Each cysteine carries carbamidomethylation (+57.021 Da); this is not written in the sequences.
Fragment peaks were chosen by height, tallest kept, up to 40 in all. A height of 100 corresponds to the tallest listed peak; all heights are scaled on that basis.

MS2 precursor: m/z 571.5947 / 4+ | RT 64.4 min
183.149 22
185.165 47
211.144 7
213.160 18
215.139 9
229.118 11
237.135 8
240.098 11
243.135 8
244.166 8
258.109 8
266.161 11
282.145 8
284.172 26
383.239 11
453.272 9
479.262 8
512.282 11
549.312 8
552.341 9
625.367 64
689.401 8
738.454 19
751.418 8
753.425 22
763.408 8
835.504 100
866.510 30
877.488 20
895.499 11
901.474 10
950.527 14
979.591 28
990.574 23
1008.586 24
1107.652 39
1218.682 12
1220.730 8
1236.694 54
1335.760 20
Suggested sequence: IVEQLIRPTGLLDPILEVHK, very high
Chemical formula: C105H179N27O29 | Theoretical neutral mass: 2282.3362 Da | Bond coverage: 10 of 19 | Protein: UvrABC system protein B (uvrB, A0A0B7GWA5) | Neutral mass: 2282.350 Da | Order not fixed by the main ion series: I1-V2, E3-G10, H19-K20
Peak identities:
183.149 internal-PI-CO
185.165 a2
211.144 internal-PI
213.160 b2
215.139 internal-LE-CO
229.118 internal-VE
237.135 internal-VH
240.098 internal-EQ-H2O
243.135 internal-LE
258.109 internal-EQ
266.161 y2-H2O
284.172 y2
383.239 y3
453.272 internal-PILE
479.262 internal-LEVH
512.282 y4
552.341 internal-PILEV
625.367 y5
689.401 internal-PILEVH
738.454 y6
835.504 y7
950.527 y8
1107.652 b10
1220.730 b11

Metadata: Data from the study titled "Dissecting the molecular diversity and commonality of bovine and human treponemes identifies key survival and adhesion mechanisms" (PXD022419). Experimental condition: organism: Treponema phagedenis; material: cell pellet. The protease used was trypsin. Instrument of acquisition: Q Exactive.